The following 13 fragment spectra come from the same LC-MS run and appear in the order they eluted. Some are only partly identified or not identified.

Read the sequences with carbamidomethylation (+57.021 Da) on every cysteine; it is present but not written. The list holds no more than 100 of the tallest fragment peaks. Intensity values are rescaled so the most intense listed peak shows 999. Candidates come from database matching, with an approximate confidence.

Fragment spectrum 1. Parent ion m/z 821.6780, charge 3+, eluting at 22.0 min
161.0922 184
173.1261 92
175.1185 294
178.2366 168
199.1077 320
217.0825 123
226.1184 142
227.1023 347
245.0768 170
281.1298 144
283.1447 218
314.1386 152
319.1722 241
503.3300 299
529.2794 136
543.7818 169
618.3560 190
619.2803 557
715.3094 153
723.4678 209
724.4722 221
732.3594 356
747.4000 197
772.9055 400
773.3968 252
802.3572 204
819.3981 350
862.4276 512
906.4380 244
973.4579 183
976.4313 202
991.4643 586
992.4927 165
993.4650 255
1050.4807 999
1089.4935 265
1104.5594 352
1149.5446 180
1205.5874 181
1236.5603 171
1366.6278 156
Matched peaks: y(1) +R = 175.1185 | y(3) +GS = 319.1722 | y(6) +GNE = 619.2803 | y(7) +L = 732.3594 | y(8) +S = 819.3981 | y(9) +S = 906.4380 | y(10) +S = 993.4650 | y(11) +G = 1050.4807 | y(12) +V = 1149.5446 | y(13) +S = 1236.5603 | y(8)-NH3 = 802.3572 | y(10)-NH3 = 976.4313 | y(22)-NH3 2+ = 1089.4935 | internal PE-CO = 199.1077 | internal ES = 217.0825 | internal PE = 227.1023
Top hit: ST[Phospho]PESGESDKESVGSSSLGNEGSR
Match confidence: 40%
Competing matches: STPES[Phospho]GESDKESVGSSSLGNEGSR (20%); S[Phospho]TPESGESDKESVGSSSLGNEGSR (15%); STPESGES[Phospho]DKESVGSSSLGNEGSR (10%)

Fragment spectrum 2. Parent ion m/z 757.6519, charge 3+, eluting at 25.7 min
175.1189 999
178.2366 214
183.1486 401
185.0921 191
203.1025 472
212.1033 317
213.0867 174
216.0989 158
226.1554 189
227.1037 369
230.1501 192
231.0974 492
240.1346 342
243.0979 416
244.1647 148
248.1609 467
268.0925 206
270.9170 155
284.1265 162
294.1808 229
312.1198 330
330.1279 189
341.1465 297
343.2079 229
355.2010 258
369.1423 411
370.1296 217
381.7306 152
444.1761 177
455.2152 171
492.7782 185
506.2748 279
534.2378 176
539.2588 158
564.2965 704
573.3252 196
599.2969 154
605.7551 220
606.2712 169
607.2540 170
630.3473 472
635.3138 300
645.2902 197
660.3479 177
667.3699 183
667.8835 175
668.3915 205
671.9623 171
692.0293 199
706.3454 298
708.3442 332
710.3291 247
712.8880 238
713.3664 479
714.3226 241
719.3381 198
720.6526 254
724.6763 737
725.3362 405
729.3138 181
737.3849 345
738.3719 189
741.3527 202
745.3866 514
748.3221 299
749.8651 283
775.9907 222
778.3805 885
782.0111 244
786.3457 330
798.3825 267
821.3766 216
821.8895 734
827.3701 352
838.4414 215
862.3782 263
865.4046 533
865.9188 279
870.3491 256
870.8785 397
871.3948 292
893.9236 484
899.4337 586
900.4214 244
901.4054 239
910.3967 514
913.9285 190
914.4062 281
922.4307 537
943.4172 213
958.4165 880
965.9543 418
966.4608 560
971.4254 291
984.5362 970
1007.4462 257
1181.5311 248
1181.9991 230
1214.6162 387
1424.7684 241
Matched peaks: y(1) +R = 175.1189 | y(7) = 745.3866 | y(10) 2+ +PER = 564.2965 | y(11) +S = 1214.6162 | y(15) 2+ = 827.3701 | y(16) 2+ +S = 870.8785 | y(17) 2+ +S = 914.4062 | y(19) 2+ +GG = 971.4254 | b(2) +[Acetyl]-AE = 243.0979 | b(3) +S = 330.1279 | b(5) +GG = 444.1761 | y(11)-NH3 2+ = 599.2969 | y(13)-H3PO4 2+ = 706.3454 | y(14)-H3PO4 2+ = 749.8651 | y(15)-H3PO4 2+ = 778.3805 | y(16)-H3PO4 2+ = 821.8895 | y(16)-NH3 2+ = 862.3782 | y(17)-H3PO4 2+ = 865.4046 | y(18)-H3PO4 2+ = 893.9236 | y(19)-H3PO4 2+ = 922.4307 | y(20)-H3PO4 2+ = 965.9543 | b(3)-H2O = 312.1198 | b(4)-H2O = 369.1423 | y(20)-H3PO4 2+ M+1 = 966.4608
Top hit: [Acetyl]-AESGGSSGSS[Phospho]QSPERPSSLADR
Match confidence: 50%
Competing matches: [Acetyl]-AESGGSSGSSQS[Phospho]PERPSSLADR (30%); [Acetyl]-AESGGSSGS[Phospho]SQSPERPSSLADR (10%)

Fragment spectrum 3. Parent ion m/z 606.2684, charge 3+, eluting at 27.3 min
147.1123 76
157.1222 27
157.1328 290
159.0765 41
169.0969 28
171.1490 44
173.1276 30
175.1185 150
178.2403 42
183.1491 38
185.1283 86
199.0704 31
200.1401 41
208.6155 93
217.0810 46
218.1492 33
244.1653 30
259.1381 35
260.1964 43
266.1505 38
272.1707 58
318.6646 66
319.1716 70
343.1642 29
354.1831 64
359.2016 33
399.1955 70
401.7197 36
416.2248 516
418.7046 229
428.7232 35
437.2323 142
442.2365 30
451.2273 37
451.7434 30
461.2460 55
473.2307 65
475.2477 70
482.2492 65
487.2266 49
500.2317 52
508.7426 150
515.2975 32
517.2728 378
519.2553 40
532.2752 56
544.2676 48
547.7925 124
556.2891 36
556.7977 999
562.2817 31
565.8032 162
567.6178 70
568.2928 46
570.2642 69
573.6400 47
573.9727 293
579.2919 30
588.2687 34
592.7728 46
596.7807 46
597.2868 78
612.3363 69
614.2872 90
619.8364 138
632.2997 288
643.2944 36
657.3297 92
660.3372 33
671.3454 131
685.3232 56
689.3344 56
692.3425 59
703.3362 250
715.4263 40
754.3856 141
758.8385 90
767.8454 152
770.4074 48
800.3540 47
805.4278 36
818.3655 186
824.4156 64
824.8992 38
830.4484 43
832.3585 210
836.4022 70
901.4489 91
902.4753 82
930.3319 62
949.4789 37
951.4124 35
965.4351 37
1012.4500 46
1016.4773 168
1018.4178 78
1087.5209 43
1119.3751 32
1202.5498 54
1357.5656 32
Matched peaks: y(1) +R = 175.1185 | y(3) +GS = 319.1716 | y(4) +P = 416.2248 | y(4) 2+ = 208.6155 | y(5) +T = 517.2728 | y(5) 2+ = 259.1381 | y(6) +D = 632.2997 | y(7) +A = 703.3362 | y(8) +D = 818.3655 | y(9) +F = 965.4351 | b(2) +AL = 185.1283 | b(6) = 671.3454 | y(4)-NH3 = 399.1955 | y(6)-H2O = 614.2872 | y(7)-H2O = 685.3232 | y(7)-H2O 2+ = 343.1642 | y(8)-H2O = 800.3540 | y(14)-H3PO4 2+ = 767.8454 | b(7)-H3PO4 = 754.3856 | b(8)-H3PO4 = 901.4489 | b(8)-H3PO4 2+ = 451.2273 | b(9)-H3PO4 = 1016.4773 | b(9)-H3PO4 2+ = 508.7426 | b(10)-H3PO4 = 1087.5209 | b(10)-H3PO4 2+ = 544.2676 | b(11)-H3PO4 = 1202.5498 | a(2) = 157.1328 | a(3) = 244.1653 | internal DT-H2O = 199.0704 | internal DT = 217.0810 | internal SRQD = 487.2266
Top hit: ALSRQDT[Phospho]FDADTPGSR
Match confidence: 98%
Theoretical neutral mass: 1815.7789 Da | Backbone bonds with an ion: 10 of 15

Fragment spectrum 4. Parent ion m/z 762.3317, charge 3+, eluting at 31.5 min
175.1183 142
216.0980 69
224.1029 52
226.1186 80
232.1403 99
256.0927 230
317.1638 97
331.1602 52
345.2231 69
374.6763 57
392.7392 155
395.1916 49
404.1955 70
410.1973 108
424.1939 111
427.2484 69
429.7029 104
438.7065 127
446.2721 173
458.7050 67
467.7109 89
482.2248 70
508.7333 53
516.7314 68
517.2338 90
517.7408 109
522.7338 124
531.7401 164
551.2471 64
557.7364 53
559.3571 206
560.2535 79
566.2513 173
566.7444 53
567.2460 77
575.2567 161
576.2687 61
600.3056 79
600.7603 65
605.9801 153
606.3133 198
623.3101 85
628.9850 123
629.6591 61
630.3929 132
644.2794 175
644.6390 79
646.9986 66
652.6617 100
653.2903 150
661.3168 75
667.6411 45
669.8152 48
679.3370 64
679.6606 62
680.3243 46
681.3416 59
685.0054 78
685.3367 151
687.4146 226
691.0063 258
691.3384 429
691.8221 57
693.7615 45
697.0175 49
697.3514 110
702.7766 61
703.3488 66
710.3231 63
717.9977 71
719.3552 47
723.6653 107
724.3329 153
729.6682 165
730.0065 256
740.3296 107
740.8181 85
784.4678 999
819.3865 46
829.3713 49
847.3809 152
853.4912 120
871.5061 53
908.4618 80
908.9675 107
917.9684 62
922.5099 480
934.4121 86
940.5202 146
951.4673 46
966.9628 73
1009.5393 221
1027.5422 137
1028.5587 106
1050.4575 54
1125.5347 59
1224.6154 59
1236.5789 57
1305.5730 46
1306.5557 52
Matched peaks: y(1) +R = 175.1183 | y(2) +G = 232.1403 | y(3) +L = 345.2231 | y(4) +T = 446.2721 | y(5) +L = 559.3571 | y(6) +A = 630.3929 | y(7) +G = 687.4146 | y(8) +P = 784.4678 | y(8) 2+ = 392.7392 | y(9) +S[Phospho] = 951.4673 | y(11) +SS = 1125.5347 | y(19) 3+ = 644.6390 | y(9)-H3PO4 = 853.4912 | y(9)-H3PO4 2+ = 427.2484 | y(10)-H3PO4 = 940.5202 | y(11)-H3PO4 = 1027.5422 | b(3)-H3PO4 = 256.0927 | b(8)-H3PO4 = 710.3231 | b(9)-H3PO4 = 847.3809 | b(9)-H3PO4 2+ = 424.1939 | b(10)-H3PO4 = 934.4121 | b(10)-H3PO4 2+ = 467.7109 | b(11)-H3PO4 2+ = 531.7401 | b(12)-H3PO4 2+ = 575.2567 | prec-H3PO4 3+ = 729.6682 | internal PGA = 226.1186 | prec-H3PO4 3+ M+1 = 730.0065
Top hit: DAS[Phospho]PGRGSHSQSSS[Phospho]PGALTLGR
Match confidence: 75%
Competing matches: DASPGRGS[Phospho]HSQSSS[Phospho]PGALTLGR (20%)

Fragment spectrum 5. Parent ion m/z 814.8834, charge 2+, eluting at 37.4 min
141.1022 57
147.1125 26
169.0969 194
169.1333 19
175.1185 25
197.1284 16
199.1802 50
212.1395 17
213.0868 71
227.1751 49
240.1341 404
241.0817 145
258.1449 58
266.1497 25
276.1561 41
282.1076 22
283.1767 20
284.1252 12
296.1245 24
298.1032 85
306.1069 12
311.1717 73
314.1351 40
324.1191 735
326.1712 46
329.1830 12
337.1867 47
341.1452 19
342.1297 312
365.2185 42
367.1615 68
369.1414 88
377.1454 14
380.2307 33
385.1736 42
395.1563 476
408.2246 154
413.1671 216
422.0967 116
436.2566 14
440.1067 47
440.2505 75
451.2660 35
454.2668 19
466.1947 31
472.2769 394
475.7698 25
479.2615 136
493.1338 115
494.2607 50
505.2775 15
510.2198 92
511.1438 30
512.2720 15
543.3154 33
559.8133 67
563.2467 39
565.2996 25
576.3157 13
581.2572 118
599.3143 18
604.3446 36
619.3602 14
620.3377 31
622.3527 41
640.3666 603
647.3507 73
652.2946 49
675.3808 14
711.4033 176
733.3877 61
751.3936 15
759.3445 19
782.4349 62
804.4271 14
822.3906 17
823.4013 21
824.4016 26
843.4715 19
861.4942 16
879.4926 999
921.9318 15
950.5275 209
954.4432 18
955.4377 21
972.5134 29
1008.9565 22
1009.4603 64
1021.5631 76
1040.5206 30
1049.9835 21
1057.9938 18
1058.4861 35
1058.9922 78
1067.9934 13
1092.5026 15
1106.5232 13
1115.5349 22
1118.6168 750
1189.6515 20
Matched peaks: y(1) +K = 147.1125 | y(2) +E = 276.1561 | y(4) +PV = 472.2769 | y(5) +A = 543.3154 | y(6) +P = 640.3666 | y(7) +A = 711.4033 | y(8) +A = 782.4349 | y(9) +P = 879.4926 | y(9) 2+ = 440.2505 | y(10) +A = 950.5275 | y(10) 2+ = 475.7698 | y(11) +A = 1021.5631 | y(12) +P = 1118.6168 | y(12) 2+ = 559.8133 | y(13) +A = 1189.6515 | b(3) +[Acetyl]-S[Phospho]ET = 440.1067 | b(4) +A = 511.1438 | y(2)-H2O = 258.1449 | y(4)-H2O = 454.2668 | y(6)-H2O = 622.3527 | b(2)-H3PO4 = 241.0817 | b(3)-H3PO4 = 342.1297 | b(3)-H2O = 422.0967 | b(4)-H3PO4 = 413.1671 | b(4)-H2O = 493.1338 | b(5)-H3PO4 = 510.2198 | b(6)-H3PO4 = 581.2572 | b(7)-H3PO4 = 652.2946 | internal AP-CO = 141.1022 | internal AP = 169.0969 | internal PV-CO = 169.1333 | internal PV = 197.1284 | internal APA = 240.1341 | internal PAP = 266.1497 | internal APAA = 311.1717 | internal PVE = 326.1712 | internal PAAP = 337.1867 | internal PAPV = 365.2185 | internal PAAPA = 408.2246 | internal PAAPAA = 479.2615 | internal PAPVE = 494.2607 | internal PAAPAP = 505.2775
Top hit: [Acetyl]-S[Phospho]ETAPAAPAAPAPVEK
Match confidence: 90%
Competing matches: [Acetyl]-SET[Phospho]APAAPAAPAPVEK (5%)
Theoretical neutral mass: 1627.7495 Da | Backbone bonds with an ion: 12 of 15

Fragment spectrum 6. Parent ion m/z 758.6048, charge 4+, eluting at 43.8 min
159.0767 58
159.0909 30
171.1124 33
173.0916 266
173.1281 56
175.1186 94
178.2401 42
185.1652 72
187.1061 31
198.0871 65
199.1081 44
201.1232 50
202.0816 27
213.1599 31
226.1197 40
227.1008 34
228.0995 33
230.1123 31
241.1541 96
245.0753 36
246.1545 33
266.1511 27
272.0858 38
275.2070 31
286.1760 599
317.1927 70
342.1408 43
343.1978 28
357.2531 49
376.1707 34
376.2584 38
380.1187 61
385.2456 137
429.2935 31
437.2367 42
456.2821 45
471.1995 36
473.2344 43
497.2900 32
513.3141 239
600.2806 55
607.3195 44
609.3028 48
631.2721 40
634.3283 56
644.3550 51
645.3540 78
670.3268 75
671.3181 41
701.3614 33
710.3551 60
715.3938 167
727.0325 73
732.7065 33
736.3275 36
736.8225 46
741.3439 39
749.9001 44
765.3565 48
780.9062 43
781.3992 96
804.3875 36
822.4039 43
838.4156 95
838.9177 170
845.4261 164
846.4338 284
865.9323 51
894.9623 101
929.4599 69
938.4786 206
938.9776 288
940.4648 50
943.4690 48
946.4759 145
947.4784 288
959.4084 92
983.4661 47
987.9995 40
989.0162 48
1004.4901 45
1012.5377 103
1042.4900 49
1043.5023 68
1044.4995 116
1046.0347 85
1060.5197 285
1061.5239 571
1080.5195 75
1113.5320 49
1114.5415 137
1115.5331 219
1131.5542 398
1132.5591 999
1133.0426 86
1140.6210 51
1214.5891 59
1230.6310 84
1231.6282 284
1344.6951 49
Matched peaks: y(2) +KK = 275.2070 | y(3) +T = 376.2584 | y(5) +EE = 634.3283 | y(8) +HQL = 1012.5377 | y(9) +K = 1140.6210 | y(12) 2+ +EQY = 780.9062 | y(13) 2+ +D = 838.4156 | y(14) 2+ +L = 894.9623 | y(15) 2+ +S = 938.4786 | y(16) 2+ +V = 987.9995 | y(19) 2+ +SSD = 1132.5591 | b(2) +TG = 159.0767 | b(5) +SNI = 473.2344 | y(15)-H2O 2+ = 929.4599 | y(18)-NH3 2+ = 1080.5195 | b(3)-H2O = 228.0995 | b(4)-H2O = 342.1408 | b(8)-H3PO4 = 670.3268 | b(11)-H3PO4 = 959.4084 | y(13) 2+ M+1 = 838.9177 | y(15) 2+ M+1 = 938.9776
Top hit: TGSNIS[Phospho]GASSDVSLDEQYKHQLEETKK
Match confidence: 65%
Competing matches: TGS[Phospho]NISGASSDVSLDEQYKHQLEETKK (15%); TGSNISGAS[Phospho]SDVSLDEQYKHQLEETKK (10%); TGSNISGASS[Phospho]DVSLDEQYKHQLEETKK (5%)

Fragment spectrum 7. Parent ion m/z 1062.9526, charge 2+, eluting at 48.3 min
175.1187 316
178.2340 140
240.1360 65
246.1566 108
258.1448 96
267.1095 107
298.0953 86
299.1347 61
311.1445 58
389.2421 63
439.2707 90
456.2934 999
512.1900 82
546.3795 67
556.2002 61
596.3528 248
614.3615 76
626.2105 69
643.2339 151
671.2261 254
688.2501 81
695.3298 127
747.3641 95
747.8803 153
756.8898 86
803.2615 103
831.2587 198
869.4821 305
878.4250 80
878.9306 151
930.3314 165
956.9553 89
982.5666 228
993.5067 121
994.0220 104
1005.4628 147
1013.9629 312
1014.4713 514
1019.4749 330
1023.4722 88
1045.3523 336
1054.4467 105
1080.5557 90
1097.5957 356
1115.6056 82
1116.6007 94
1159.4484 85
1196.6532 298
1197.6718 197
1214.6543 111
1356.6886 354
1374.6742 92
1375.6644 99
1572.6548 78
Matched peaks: y(1) +R = 175.1187 | y(2) +A = 246.1566 | y(4) +PL = 456.2934 | y(6) +GT = 614.3615 | y(10) = 1080.5557 | b(6) = 671.2261 | b(7) +C = 831.2587 | b(8) +V = 930.3314 | b(9) +D = 1045.3523 | y(4)-NH3 = 439.2707 | y(6)-H2O = 596.3528 | y(9)-H3PO4 = 869.4821 | y(10)-H3PO4 = 982.5666 | y(11)-H3PO4 = 1097.5957 | y(12)-H3PO4 = 1196.6532 | y(13)-H3PO4 = 1356.6886 | a(6) = 643.2339 | a(7) = 803.2615 | prec-H3PO4 2+ = 1013.9629 | prec-NH3 2+ = 1054.4467 | internal VGT-H2O = 240.1360 | internal VGT = 258.1448 | internal EH = 267.1095 | internal HC = 298.0953 | internal HCVD = 512.1900 | prec-H3PO4 2+ M+1 = 1014.4713
Top hit: DSSDEHCVDISS[Phospho]VGTPLAR
Match confidence: 40%
Competing matches: DSSDEHCVDISSVGT[Phospho]PLAR (40%); DSSDEHCVDIS[Phospho]SVGTPLAR (20%)

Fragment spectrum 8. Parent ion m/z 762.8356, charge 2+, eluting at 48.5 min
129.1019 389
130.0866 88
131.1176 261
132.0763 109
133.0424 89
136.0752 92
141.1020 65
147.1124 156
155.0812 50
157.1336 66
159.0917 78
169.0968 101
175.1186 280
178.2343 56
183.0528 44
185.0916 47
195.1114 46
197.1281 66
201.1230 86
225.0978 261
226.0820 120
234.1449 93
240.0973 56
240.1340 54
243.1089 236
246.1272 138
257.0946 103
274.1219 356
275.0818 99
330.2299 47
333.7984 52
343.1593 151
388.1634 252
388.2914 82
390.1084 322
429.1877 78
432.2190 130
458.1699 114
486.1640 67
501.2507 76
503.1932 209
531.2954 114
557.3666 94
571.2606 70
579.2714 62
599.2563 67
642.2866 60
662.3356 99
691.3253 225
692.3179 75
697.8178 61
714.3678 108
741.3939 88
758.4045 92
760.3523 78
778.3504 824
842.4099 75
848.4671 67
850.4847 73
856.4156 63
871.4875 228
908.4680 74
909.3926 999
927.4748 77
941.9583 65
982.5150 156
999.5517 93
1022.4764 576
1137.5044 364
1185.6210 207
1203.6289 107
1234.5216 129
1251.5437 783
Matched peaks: y(1) +R = 175.1186 | y(3) +QE = 432.2190 | y(4) +V = 531.2954 | y(5) +C = 691.3253 | y(6) +S = 778.3504 | y(7) +M = 909.3926 | y(8) +L = 1022.4764 | y(9) +D = 1137.5044 | y(10) +N = 1251.5437 | b(2) +LC = 274.1219 | b(3) +N = 388.1634 | b(4) +D = 503.1932 | y(10)-NH3 = 1234.5216 | b(4)-NH3 = 486.1640 | b(5)-NH3 = 599.2563 | a(2) = 246.1272 | internal CN = 275.0818 | internal NDL = 343.1593 | internal CND = 390.1084 | C(cam) immonium = 133.0424
Top hit: LCNDLMSCVQER
Match confidence: 99%
Theoretical neutral mass: 1523.6531 Da | Backbone bonds with an ion: 9 of 11

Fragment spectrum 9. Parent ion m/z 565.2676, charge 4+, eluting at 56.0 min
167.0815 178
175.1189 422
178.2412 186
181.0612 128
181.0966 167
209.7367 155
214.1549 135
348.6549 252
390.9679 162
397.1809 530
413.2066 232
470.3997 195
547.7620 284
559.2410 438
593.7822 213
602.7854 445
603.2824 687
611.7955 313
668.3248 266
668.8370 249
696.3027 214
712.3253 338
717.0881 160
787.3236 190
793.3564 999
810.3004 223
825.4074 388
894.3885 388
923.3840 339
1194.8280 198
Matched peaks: y(1) +R = 175.1189 | y(4) +SCH = 559.2410 | y(5) +H = 696.3027 | y(5) 2+ = 348.6549 | y(6) +P = 793.3564 | y(6) 2+ = 397.1809 | y(7) +T = 894.3885 | y(9) 2+ +SL = 547.7620 | y(10) 2+ +Q = 611.7955 | y(11) 2+ +I = 668.3248 | b(7) = 810.3004 | b(8) +L = 923.3840 | y(10)-H2O 2+ = 602.7854 | y(10)-NH3 2+ = 603.2824 | b(7)-H3PO4 = 712.3253 | b(8)-H3PO4 = 825.4074 | b(8)-H3PO4 2+ = 413.2066
Top hit: SKS[Phospho]DPSQLIQSLTPHSCHR
Match confidence: 50%
Competing matches: S[Phospho]KSDPSQLIQSLTPHSCHR (30%); SKSDPS[Phospho]QLIQSLTPHSCHR (20%)

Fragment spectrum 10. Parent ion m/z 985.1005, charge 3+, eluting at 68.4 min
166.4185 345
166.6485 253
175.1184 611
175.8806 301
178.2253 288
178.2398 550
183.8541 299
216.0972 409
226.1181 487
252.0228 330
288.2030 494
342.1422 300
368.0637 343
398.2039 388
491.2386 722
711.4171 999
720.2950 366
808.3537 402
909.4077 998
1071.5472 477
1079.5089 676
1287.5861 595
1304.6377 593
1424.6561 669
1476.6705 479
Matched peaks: y(1) +R = 175.1184 | y(5) = 491.2386 | y(8) +TSE = 808.3537 | y(9) +T = 909.4077 | y(11) +GL = 1079.5089 | y(16) = 1476.6705 | y(14)-NH3 = 1287.5861 | internal GPA = 226.1181
Top hit: LPSVS[Phospho]DENENQLAGDGPAGLTTSEGAMGR
Match confidence: 45%
Competing matches: LPS[Phospho]VSDENENQLAGDGPAGLTTSEGAMGR (45%)

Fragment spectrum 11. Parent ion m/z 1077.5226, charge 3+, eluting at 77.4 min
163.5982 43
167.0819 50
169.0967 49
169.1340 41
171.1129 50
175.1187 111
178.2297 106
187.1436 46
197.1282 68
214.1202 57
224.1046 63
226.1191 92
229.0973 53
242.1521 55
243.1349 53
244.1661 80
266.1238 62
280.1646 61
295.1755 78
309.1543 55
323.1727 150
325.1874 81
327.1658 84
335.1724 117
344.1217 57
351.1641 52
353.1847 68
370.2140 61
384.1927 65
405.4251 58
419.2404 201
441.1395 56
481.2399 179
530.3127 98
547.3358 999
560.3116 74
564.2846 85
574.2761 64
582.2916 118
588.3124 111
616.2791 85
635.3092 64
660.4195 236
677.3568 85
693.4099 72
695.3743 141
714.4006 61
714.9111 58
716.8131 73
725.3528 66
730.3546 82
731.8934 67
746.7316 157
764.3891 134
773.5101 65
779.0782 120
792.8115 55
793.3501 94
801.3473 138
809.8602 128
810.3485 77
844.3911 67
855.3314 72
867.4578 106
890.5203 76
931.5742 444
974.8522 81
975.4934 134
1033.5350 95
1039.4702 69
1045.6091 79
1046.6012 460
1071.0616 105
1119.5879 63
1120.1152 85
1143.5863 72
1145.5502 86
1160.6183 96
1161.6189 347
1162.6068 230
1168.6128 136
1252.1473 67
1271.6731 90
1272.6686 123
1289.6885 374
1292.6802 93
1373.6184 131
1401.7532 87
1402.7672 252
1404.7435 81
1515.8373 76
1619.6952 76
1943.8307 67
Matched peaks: y(4) = 547.3358 | y(5) +I = 660.4195 | y(6) +I = 773.5101 | y(8) +GT = 931.5742 | y(9) +N = 1045.6091 | b(4) = 353.1847 | b(5) +Q = 481.2399 | b(6) +T = 582.2916 | b(7) +L = 695.3743 | y(4)-NH3 = 530.3127 | y(11)-NH3 = 1271.6731 | b(4)-H2O = 335.1724 | b(6)-H2O = 564.2846 | b(7)-H2O = 677.3568 | b(8)-H3PO4 = 764.3891 | b(10)-H3PO4 = 975.4934 | a(4) = 325.1874 | internal PTQ-H2O = 309.1543 | internal PTQ = 327.1658 | internal NND = 344.1217 | y(11)-NH3 M+1 = 1272.6686
Top hit: PGPTQTLS[Phospho]PNGENNNDIIQDNGTIIPFRK
Match confidence: 90%
Theoretical neutral mass: 3229.5405 Da | Backbone bonds with an ion: 9 of 28

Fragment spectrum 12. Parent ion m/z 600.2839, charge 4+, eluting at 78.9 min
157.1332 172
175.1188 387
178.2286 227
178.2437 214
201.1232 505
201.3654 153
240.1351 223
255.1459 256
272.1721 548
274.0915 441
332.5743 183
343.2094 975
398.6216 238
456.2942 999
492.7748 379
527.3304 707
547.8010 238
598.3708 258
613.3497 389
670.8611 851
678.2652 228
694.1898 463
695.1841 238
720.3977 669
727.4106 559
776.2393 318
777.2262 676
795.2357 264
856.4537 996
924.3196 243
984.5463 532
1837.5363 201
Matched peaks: y(1) +R = 175.1188 | y(2) +P = 272.1721 | y(3) +A = 343.2094 | y(4) +L = 456.2942 | y(5) +A = 527.3304 | y(6) +A = 598.3708 | y(7) +E = 727.4106 | y(8) +E = 856.4537 | y(9) +K = 984.5463 | y(9) 2+ = 492.7748 | y(11) 2+ +LQ = 613.3497 | y(12) 2+ +D = 670.8611 | y(13) 2+ +V = 720.3977 | y(2)-NH3 = 255.1459 | y(10)-H2O 2+ = 547.8010 | b(5)-NH3 = 694.1898 | b(6)-NH3 = 795.2357
Top hit: QHS[Phospho]YDTFVDLQKEEAALAPR
Match confidence: 65%
Competing matches: QHSY[Phospho]DTFVDLQKEEAALAPR (30%)

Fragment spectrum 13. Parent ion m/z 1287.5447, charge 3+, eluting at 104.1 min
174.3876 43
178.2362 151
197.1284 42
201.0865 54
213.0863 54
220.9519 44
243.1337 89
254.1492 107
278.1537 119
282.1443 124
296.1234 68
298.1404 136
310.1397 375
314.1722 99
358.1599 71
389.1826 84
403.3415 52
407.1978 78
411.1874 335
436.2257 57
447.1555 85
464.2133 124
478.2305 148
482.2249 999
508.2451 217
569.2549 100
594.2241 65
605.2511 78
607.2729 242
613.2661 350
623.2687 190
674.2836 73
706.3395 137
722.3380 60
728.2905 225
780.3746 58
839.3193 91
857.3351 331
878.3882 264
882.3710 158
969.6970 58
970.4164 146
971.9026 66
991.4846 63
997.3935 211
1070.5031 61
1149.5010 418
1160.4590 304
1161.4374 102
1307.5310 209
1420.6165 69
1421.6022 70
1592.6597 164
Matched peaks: y(2) +MK = 278.1537 | y(3) +E = 407.1978 | y(4) +T = 508.2451 | y(5) +D = 623.2687 | y(6) +V = 722.3380 | y(7) +C = 882.3710 | y(8) +D = 997.3935 | y(9) +Y = 1160.4590 | y(10) +F = 1307.5310 | y(11) +L = 1420.6165 | y(13) +GD = 1592.6597 | y(20) 2+ = 1149.5010 | b(3) +[Gln->pyro-Glu]-QGL = 282.1443 | b(4) +E = 411.1874 | b(5) +A = 482.2249 | b(6) +M = 613.2661 | b(7) +D = 728.2905 | b(8) +E = 857.3351 | b(9) +I = 970.4164 | y(3)-H2O = 389.1826 | b(5)-H2O = 464.2133 | b(8)-H2O = 839.3193 | a(3) = 254.1492 | internal EA = 201.0865 | internal PD = 213.0863 | internal LE = 243.1337 | internal PAE = 298.1404 | internal PPD = 310.1397 | internal LEA = 314.1722 | internal DEI = 358.1599 | internal EAMD = 447.1555 | internal PPDPA = 478.2305 | internal PAEVGD = 569.2549 | internal PPDPAE = 607.2729
Top hit: [Gln->pyro-Glu]-QGLEAMDEILSS[Phospho]PEPPDPAEVGDLFYDCVDTEMK
Match confidence: 80%
Competing matches: [Gln->pyro-Glu]-QGLEAMDEILS[Phospho]SPEPPDPAEVGDLFYDCVDTEMK (20%)

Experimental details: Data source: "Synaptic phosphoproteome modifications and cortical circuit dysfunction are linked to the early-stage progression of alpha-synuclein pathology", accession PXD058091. Sample source (organism): Mus musculus. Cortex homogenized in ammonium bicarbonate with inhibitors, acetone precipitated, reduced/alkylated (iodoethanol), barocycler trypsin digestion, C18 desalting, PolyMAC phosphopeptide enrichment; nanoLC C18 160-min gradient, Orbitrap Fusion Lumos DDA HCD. Conditions of this sample: strain: C57; material: sensorimotor cortex homogenate; treatment: alpha-synuclein preformed fibrils; time: 3 months post-injection; extract: phosphopeptide enrichment (PolyMAC). The digesting enzyme was trypsin. Setup: Orbitrap Fusion Lumos, HCD.